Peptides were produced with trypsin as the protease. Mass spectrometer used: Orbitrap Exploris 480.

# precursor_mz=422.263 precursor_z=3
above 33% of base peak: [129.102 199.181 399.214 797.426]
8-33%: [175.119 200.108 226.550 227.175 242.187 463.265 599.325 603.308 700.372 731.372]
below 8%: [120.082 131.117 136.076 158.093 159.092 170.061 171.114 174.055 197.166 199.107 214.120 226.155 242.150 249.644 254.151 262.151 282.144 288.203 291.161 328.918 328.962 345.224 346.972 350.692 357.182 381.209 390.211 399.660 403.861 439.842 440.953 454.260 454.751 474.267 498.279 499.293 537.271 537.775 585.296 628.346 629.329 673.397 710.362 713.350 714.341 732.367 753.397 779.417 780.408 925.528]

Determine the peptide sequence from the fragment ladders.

The precursor at m/z 422.263, charge 3+, has a neutral mass of 1263.767 Da.

The y ions, taken from the C-terminus, build up from water plus a proton (19.018):
y1 175.119: +156.101 = R
y2 262.151: +87.032 = S
y3 399.214: +137.063 = H
y4 498.279: +99.065 = V
y5 599.325: +101.046 = T
y6 700.372: +101.047 = T
y7 797.426: +97.054 = P
y8 925.528: +128.102 = K
From the last y ion to the intact peptide (MH+): 339.25 = a gap, not read here

The steps fix (339.25 Da)KPTTVHSR, where a mass stands for residues that they leave open.

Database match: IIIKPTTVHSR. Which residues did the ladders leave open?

The gap of 339.25 is III, calculated 339.252.
Total: 1263.766 Da calculated, 1263.767 Da from the precursor.

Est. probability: 99%
Explained peaks: 175.119 = y1, 262.151 = y2, 399.214 = y3, 200.108 = y3++, 498.279 = y4, 249.644 = y4++, 599.325 = y5, 700.372 = y6, 350.692 = y6++, 797.426 = y7, 925.528 = y8, 463.265 = y8++, 227.175 = b2, 158.093 = y1-NH3, 291.161 = y5-H2O++, 779.417 = y7-H2O, 780.408 = y7-NH3, 390.211 = y7-H2O++, 454.260 = y8-H2O++, 454.751 = y8-NH3++, 199.181 = a2, 171.114 = internal-PT-CO, 199.107 = internal-PT, 226.155 = internal-KP, 242.187 = internal-IK